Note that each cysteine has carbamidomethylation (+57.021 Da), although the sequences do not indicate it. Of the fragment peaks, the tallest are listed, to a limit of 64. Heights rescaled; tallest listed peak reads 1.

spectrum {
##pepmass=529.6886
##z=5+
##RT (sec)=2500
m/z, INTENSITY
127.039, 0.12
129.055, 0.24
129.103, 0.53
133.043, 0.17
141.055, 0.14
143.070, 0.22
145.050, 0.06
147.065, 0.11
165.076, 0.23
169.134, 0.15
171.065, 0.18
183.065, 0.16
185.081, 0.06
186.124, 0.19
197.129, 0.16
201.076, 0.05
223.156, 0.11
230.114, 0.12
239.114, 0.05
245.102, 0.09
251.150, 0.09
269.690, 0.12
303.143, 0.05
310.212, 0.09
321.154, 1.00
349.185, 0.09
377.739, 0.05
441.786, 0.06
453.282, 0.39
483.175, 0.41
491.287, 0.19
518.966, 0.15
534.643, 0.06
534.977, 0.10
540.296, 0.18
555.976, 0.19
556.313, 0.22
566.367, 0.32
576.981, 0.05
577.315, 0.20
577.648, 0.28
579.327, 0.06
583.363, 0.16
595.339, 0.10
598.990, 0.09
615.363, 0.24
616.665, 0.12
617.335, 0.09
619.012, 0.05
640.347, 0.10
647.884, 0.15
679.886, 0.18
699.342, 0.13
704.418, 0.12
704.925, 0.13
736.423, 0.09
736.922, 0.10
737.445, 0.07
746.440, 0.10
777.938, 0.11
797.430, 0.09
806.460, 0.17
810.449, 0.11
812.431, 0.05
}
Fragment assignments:
133.04	immonium C(cam)
310.21	internal-PVI
377.74	y6(2+)
441.79	y7(2+)
453.28	b5
491.29	y12(3+)
540.30	y13(3+)
566.37	b6
583.36	y10-CH4SO(2+)
615.36	y10(2+)
616.67	y15(3+)
640.35	y16(3+)
647.88	y11-CH4SO(2+)
679.89	y11(2+)
699.34	b13-H2O(2+)
736.42	y12(2+)
736.92	y12(2+) M+1
737.45	y6-NH3
797.43	b8
Rank 1: AGKPVICATQM[Oxidation]LESM[Oxidation]IKKPRPTR
Probability: 90%
Modifications: oxidation on M11 and oxidation on M15
Formula: C112H198N34O33S3
Calculated monoisotopic mass: 2643.4023 Da
Explained intensity: 29%
Bonds covered: 10 of 22
Protein: Pyruvate kinase PKM (PKM, P14618)
Species: Homo sapiens
Observed mass: 2643.407 Da

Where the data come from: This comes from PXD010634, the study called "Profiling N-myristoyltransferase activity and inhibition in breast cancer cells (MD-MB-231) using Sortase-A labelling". Sample species: Homo sapiens. The sample: strain: MDA-MB-231; material: cell lysate; treatment: IMP-1088 (NMT inhibitor); dose: 100 nM; time: 24 h; medium: low-glucose DMEM with 10% FBS; extract: no SrtA control, biotin peptide enrichment. Peptides were generated by digestion with trypsin. Spectra were recorded on Q Exactive using HCD fragmentation.